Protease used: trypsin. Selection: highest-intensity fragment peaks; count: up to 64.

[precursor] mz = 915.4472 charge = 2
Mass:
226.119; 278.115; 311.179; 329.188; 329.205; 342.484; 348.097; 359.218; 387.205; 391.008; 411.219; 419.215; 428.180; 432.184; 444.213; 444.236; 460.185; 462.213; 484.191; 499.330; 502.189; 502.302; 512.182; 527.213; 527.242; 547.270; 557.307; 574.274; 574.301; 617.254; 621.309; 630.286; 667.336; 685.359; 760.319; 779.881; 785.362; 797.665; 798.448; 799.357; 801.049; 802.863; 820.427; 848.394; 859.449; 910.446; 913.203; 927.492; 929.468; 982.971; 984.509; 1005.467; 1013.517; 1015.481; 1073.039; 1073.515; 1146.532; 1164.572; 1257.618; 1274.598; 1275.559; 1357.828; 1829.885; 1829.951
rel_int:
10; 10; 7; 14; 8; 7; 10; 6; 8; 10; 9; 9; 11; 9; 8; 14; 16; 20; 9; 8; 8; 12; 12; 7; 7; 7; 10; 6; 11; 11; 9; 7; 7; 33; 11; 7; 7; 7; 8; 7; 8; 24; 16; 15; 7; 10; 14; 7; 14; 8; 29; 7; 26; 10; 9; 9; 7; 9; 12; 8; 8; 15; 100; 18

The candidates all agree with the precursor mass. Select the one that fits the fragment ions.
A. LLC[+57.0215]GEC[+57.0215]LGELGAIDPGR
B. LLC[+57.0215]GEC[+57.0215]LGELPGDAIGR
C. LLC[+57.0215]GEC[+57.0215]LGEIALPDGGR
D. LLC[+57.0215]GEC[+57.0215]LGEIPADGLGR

Choice A, LLC[+57.0215]GEC[+57.0215]LGELGAIDPGR. b and y ions matched: 10 for A, 7 for B, 7 for C and 7 for D.

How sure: near certain, 99%
Peak assignments: y3 +PGR = 329.188; y4 +D = 444.213; y5 +I = 557.307; y7 +GA = 685.359; y8 +L = 798.448; y9 +E = 927.492; y10 +G = 984.509; y12 +C[+57.0215]L = 1257.618; b3 +LLC[+57.0215] = 387.205; b4 +G = 444.236; y9-NH3 = 910.446; a3 = 359.218; precursor = 1829.885; int(LC[+57.0215]GE) = 460.185